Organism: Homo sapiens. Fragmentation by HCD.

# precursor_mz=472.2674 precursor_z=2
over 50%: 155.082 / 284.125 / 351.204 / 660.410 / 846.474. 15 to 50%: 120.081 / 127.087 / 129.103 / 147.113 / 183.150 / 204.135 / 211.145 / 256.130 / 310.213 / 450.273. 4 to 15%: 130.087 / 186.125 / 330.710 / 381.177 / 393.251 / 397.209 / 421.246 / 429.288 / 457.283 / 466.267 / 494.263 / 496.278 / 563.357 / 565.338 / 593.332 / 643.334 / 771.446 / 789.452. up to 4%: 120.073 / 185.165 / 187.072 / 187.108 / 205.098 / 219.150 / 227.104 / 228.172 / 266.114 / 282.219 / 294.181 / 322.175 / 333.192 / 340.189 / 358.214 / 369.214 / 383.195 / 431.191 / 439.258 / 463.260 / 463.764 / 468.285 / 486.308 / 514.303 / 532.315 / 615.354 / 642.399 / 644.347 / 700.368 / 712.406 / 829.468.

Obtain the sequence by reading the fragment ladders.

Neutral mass 942.520 Da (precursor m/z 472.2674, 2+).

Start at 19.018 (water plus a proton) and follow the y series from the C-terminus:
y1 147.113: +128.095 = K
y2 204.135: +57.022 = G
y3 351.204: +147.069 = F
y4 450.273: +99.069 = V
y5 563.357: +113.084 = L/I
y6 660.410: +97.053 = P
y7 789.452: +129.042 = E
y8 846.474: +57.022 = G
From the final y ion to the whole peptide (MH+): 97.05 = P

b ladder, starting at 1.007 for a proton, read from the N-terminus:
b2 155.082: +154.075 = a gap that fits G + P (order open)
b3 284.125: +129.043 = E
b4 381.177: +97.052 = P
b5 494.263: +113.086 = L/I
b6 593.332: +99.069 = V
Mass difference, last b ion to MH+ minus H2O: 332.18 = a gap that this step does not resolve

The peptide in the match is PGEPLVFGK, at 942.517 Da by calculation. Caveat: nothing in these steps tells L from I.

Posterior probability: 0.99
Fragment annotation:
120.081  immonium F
127.087  a_2
129.103  y_1-H2O
130.087  y_1-NH3
147.113  y_1
155.082  b_2
183.150  int PL-CO
186.125  y_2-H2O
187.072  int GE
187.108  y_2-NH3
204.135  y_2
205.098  int FG
211.145  int PL
227.104  int EP
256.130  a_3
266.114  b_3-H2O
284.125  b_3
310.213  int PLV
322.175  int EPL-H2O
330.710  y_6++
333.192  y_3-H2O
340.189  int EPL
351.204  y_3
381.177  b_4
397.209  int GEPL
439.258  int EPLV
450.273  y_4
457.283  int PLVF
463.260  parent-H2O++
466.267  a_5
494.263  b_5
514.303  int PLVFG
563.357  y_5
565.338  a_6
593.332  b_6
660.410  y_6
771.446  y_7-H2O
789.452  y_7
846.474  y_8